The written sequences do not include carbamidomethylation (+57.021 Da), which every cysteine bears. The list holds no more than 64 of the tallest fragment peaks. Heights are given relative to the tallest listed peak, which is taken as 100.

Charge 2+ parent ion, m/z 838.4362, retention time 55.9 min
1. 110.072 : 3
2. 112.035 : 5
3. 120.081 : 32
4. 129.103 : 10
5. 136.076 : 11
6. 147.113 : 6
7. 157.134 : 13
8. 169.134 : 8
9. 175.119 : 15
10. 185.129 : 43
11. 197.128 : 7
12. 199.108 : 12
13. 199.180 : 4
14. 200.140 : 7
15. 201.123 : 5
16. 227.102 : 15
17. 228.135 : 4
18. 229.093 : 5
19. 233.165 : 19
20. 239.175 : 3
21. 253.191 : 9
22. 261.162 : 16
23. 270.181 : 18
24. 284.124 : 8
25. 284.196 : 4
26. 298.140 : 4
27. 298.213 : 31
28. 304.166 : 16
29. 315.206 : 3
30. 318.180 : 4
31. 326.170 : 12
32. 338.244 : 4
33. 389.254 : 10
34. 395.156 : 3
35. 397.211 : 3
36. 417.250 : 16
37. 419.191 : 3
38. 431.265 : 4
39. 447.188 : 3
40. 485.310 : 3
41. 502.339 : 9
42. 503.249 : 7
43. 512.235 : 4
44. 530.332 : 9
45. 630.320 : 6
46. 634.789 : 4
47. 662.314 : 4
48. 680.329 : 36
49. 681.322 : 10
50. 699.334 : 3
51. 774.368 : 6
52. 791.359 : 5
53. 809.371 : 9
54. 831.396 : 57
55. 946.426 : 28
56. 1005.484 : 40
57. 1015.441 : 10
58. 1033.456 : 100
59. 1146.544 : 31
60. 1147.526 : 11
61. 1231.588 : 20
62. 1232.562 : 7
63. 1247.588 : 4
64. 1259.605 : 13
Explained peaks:
147.113: y1 +K
397.211: y3 +YS
512.235: y4 +D
680.329: y6 +PA
809.371: y7 +E
1005.484: y9 +PV
503.249: y9++
1231.588: y11 +PE
185.129: b2 +AL
298.213: b3 +I
129.103: y1-H2O
662.314: y6-H2O
791.359: y7-H2O
681.322: y12-NH3++
157.134: a2
284.124: PAD internal
298.140: EPA internal
326.170: EPV internal
447.188: PADY internal
120.081: immonium F
136.076: immonium Y
Candidates:
1) ALIFPEPVEPADYSK (confidence 99%)
Formula: C79H118N16O24
Calculated monoisotopic mass: 1674.8505 Da
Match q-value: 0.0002

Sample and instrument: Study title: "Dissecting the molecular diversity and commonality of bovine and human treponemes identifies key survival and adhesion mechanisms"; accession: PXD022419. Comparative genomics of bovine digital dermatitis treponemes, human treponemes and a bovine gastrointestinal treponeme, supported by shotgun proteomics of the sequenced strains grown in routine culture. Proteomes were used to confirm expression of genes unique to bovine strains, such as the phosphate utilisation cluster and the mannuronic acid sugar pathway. Sample details: organism: Treponema pedis; material: cell pellet. The digesting enzyme was trypsin. Instrument used: Q Exactive.